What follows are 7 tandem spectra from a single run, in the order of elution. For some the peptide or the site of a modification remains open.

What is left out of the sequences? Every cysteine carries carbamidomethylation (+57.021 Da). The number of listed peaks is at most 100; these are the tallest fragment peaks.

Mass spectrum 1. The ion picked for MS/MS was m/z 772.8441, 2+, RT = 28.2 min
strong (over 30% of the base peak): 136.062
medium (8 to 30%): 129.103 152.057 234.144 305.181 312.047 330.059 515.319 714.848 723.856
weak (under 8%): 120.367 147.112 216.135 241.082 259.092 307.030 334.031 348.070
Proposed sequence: [Acetyl]-SESSSKS[Phospho]SQPLASK (prob. 0.25); [Acetyl]-SESSSKSS[Phospho]QPLASK (prob. 0.25); [Acetyl]-SESSS[Phospho]KSSQPLASK (prob. 0.15); [Acetyl]-SESS[Phospho]SKSSQPLASK (prob. 0.15); anything else (prob. 0.20)
Positional isomers that this scan does not fully resolve.
Identified fragments for the first candidate:
mz,ion
129.103,y(1)-H2O
147.112,y(1)
216.135,y(2)-H2O
234.144,y(2)
241.082,b(2)-H2O
259.092,b(2)
305.181,y(3)
515.319,y(5)
723.856,p-H3PO4^2

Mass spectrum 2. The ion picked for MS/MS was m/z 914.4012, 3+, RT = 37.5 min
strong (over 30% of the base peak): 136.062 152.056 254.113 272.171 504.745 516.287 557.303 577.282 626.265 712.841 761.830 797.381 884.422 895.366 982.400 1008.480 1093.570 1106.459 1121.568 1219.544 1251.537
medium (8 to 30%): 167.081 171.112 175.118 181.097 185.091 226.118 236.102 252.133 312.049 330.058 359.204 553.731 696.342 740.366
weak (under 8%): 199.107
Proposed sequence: ATAS[Phospho]PRPSSGNIPSSPTASGGGS[Phospho]PTSPR (prob. 0.60); ATASPRPS[Phospho]SGNIPSSPTASGGGS[Phospho]PTSPR (prob. 0.10); ATASPRPSS[Phospho]GNIPSSPTASGGGS[Phospho]PTSPR (prob. 0.10); AT[Phospho]ASPRPSSGNIPSSPTASGGGS[Phospho]PTSPR (prob. 0.10)
Positional isomers that this scan does not fully resolve.
Identified fragments for the first candidate:
mz,ion
167.081,internal PS-H2O
171.112,internal PT-CO
175.118,y(1)
181.097,internal PT-H2O
185.091,internal PS
199.107,internal PT
226.118,b(3)-H2O
272.171,y(2)
359.204,y(3)
504.745,b(11)-H3PO4^2
553.731,b(11)^2
557.303,y(5)
577.282,y(13)-H3PO4^2
626.265,y(13)^2
712.841,y(16)-H3PO4^2
740.366,y(8)-H3PO4
761.830,y(16)^2
797.381,y(9)-H3PO4
884.422,y(10)-H3PO4
895.366,y(9)
982.400,y(10)
1008.480,b(11)-H3PO4
1106.459,b(11)
1121.568,b(12)-H3PO4
1219.544,b(12)
1251.537,y(13)

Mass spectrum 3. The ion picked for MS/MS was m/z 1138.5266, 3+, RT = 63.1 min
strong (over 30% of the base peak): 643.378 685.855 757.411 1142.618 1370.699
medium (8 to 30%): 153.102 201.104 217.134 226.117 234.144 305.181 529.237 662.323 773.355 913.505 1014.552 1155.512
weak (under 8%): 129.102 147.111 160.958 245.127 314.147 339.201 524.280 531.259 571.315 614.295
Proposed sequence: MGITGNTS[Phospho]PFGQPFSQAGGQPMGATGVNPQLASK (prob. 0.65); MGITGNTSPFGQPFS[Phospho]QAGGQPMGATGVNPQLASK (prob. 0.10); MGIT[Phospho]GNTSPFGQPFSQAGGQPMGATGVNPQLASK (prob. 0.10); MGITGNT[Phospho]SPFGQPFSQAGGQPMGATGVNPQLASK (prob. 0.10)
Positional isomers that this scan does not fully resolve.
Identified fragments for the first candidate:
mz,ion
129.102,y(1)-H2O
147.111,y(1)
217.134,internal PF-CO
226.117,internal QP
234.144,y(2)
245.127,internal PF
305.181,y(3)
314.147,internal QAGG
339.201,internal PQL
643.378,y(6)
685.855,y(14)^2
757.411,y(7)
913.505,y(9)
1014.552,y(10)
1142.618,y(12)
1370.699,y(14)

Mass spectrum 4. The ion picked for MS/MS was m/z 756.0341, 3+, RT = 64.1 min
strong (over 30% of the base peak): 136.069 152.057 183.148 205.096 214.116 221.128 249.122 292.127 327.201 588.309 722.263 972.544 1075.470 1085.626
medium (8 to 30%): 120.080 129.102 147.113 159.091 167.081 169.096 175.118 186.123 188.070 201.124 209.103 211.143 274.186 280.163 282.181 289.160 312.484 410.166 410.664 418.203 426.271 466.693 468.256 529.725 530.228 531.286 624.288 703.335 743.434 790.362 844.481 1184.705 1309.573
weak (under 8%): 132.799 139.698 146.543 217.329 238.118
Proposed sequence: TFVPIAWAAAYGNNSDGIENR (prob. 0.99)
Mods: none | Chemical formula: C101H148N28O32 | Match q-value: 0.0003
Identified fragments:
mz,ion
120.080,imm(F)
159.091,imm(W)
175.118,y(1)
214.116,internal AAA
221.128,a(2)
249.122,b(2)
282.181,internal PIA
289.160,y(2)
292.127,internal AYG
418.203,y(3)
468.256,internal PIAW
529.725,y(10)-NH3^2
531.286,y(4)
588.309,y(5)
703.335,y(6)
790.362,y(7)
1075.470,y(10)
1309.573,y(12)

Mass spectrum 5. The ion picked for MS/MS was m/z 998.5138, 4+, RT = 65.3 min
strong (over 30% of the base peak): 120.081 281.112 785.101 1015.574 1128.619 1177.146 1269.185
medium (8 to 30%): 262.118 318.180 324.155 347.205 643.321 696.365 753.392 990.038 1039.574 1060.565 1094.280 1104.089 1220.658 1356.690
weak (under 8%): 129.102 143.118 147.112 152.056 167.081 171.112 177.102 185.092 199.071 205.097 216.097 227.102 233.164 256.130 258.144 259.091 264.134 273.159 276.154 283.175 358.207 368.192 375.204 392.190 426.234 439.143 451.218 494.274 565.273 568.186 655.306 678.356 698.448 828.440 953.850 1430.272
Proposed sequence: GGTLGGGTLGPPS[Phospho]PPGAPSPPEPGGEIELVFRPHPLLVEK (prob. 0.65); GGTLGGGT[Phospho]LGPPSPPGAPSPPEPGGEIELVFRPHPLLVEK (prob. 0.25)
Positional isomers that this scan does not fully resolve.
Identified fragments for the first candidate:
mz,ion
120.081,imm(F)
129.102,y(1)-H2O
143.118,internal LG-CO
147.112,y(1)
167.081,internal PS-H2O
171.112,internal LG
185.092,internal PS
216.097,b(3)
227.102,internal PE
256.130,internal APS
258.144,y(2)-H2O
276.154,y(2)
324.155,internal PPE
368.192,b(5)-H2O
696.365,b(9)-H2O
698.448,y(6)
753.392,b(10)-H2O
785.101,y(21)^3
953.850,y(27)^3
1015.574,y(18)^2
1128.619,y(20)^2
1177.146,y(21)^2
1220.658,y(22)^2
1269.185,y(23)^2
1356.690,b(17)-H3PO4
1430.272,y(27)^2

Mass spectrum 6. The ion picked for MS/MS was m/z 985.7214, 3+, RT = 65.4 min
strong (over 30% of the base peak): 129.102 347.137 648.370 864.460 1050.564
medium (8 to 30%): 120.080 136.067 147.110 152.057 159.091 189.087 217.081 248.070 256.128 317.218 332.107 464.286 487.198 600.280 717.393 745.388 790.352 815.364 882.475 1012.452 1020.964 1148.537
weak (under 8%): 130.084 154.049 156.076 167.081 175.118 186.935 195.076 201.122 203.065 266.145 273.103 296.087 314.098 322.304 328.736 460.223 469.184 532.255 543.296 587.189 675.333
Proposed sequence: SEDDS[Phospho]AKFDSNEEDSASVFS[Phospho]PSFGLK (prob. 0.50); SEDDSAKFDS[Phospho]NEEDSASVFS[Phospho]PSFGLK (prob. 0.30); SEDDSAKFDSNEEDS[Phospho]ASVFS[Phospho]PSFGLK (prob. 0.05)
Positional isomers that this scan does not fully resolve.
Identified fragments for the first candidate:
mz,ion
120.080,imm(F)
129.102,y(1)-H2O
130.084,y(1)-NH3
147.110,y(1)
189.087,a(2)
203.065,internal DS
217.081,b(2)
314.098,b(3)-H2O
317.218,y(3)
332.107,b(3)
464.286,y(4)
587.189,b(6)-H3PO4
648.370,y(6)
717.393,y(7)-H3PO4
815.364,y(7)
864.460,y(8)-H3PO4
1050.564,y(10)-H3PO4
1148.537,y(10)
Probably mixed in: SCVLFNCAALASQIAAEQNLDNDEGLK, 3+, precursor 984.47. Ions: b(2) 248.070, b(3) 347.137, b(4) 460.223, y(6) 675.333, y(7) 790.352

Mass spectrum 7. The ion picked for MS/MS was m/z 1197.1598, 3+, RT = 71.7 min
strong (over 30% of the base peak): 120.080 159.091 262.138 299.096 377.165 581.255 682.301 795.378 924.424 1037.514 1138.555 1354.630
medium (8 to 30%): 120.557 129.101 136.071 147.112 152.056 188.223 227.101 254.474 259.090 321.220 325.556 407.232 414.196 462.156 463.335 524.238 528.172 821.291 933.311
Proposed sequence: NDS[Phospho]YTEEEPEWFSAGPTSQSETIELTGFDDK (prob. 0.70); NDSYTEEEPEWFS[Phospho]AGPTSQSETIELTGFDDK (prob. 0.05); NDSYT[Phospho]EEEPEWFSAGPTSQSETIELTGFDDK (prob. 0.05); anything else (prob. 0.20)
Positional isomers that this scan does not fully resolve.
Identified fragments for the first candidate:
mz,ion
120.080,imm(F)
129.101,y(1)-H2O
147.112,y(1)
159.091,imm(W)
227.101,internal EP
259.090,internal EE
262.138,y(2)
299.096,b(3)-H3PO4
377.165,y(3)
414.196,internal PTSQ
462.156,b(4)-H3PO4
524.238,y(4)
581.255,y(5)
682.301,y(6)
795.378,y(7)
821.291,b(7)-H3PO4
924.424,y(8)
1037.514,y(9)
1138.555,y(10)
1354.630,y(12)

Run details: The biological source of the sample is Homo sapiens. The sample: material: cancer cell line. The peptides result from digestion with trypsin. Data were collected on Q Exactive Plus.